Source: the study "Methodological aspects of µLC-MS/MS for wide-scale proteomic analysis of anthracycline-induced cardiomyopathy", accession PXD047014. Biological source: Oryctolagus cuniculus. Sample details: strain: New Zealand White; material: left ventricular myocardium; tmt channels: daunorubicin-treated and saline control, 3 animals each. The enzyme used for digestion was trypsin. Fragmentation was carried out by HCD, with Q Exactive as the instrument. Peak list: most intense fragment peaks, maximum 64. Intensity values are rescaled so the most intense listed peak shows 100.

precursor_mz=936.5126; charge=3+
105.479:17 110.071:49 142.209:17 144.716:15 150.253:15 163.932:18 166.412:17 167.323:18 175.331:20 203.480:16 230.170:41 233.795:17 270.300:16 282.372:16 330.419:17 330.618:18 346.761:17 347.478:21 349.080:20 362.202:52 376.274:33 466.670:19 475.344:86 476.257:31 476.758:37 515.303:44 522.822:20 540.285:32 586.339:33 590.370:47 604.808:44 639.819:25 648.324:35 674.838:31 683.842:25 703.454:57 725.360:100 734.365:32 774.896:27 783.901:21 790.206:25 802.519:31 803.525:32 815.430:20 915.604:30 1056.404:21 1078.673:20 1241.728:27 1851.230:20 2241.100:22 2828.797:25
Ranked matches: {"[TMT6plex]-VADAHLDGAESATVYYLVLDVK[TMT6plex]": "high, 99%"}
Mods: a TMT 6/10/11-plex tag on the N-terminus and a TMT 6/10/11-plex tag on K22; Calculated monoisotopic mass: 2806.5159 Da; Intensity explained: 67%; Bonds covered: 17 of 21; Source protein: Histidine-rich glycoprotein (HRG, Q28640); Position in protein: 43-64; Species: Oryctolagus cuniculus; Neutral mass: 2806.516 Da; Stretches of unproven order: V1-D3, L6-D7, G8-A9
Annotated peaks: 725.360 (b13-H2O++); 475.344 (y2); 703.454 (y4); 362.202 (b5++); 110.071 (immonium H); 590.370 (y3); 604.808 (b10++); 515.303 (b3); 230.170 (whole tag); 476.758 (b7++ iso1); 648.324 (b11++); 376.274 (y1); 586.339 (b4); 734.365 (b13++); 803.525 (y5 iso1); 540.285 (b9++); 476.257 (b7++); 802.519 (y5); 674.838 (b12-H2O++); 915.604 (y6); 1241.728 (y8); 774.896 (b14-H2O++); 683.842 (b12++); 783.901 (b14++); 1078.673 (y7)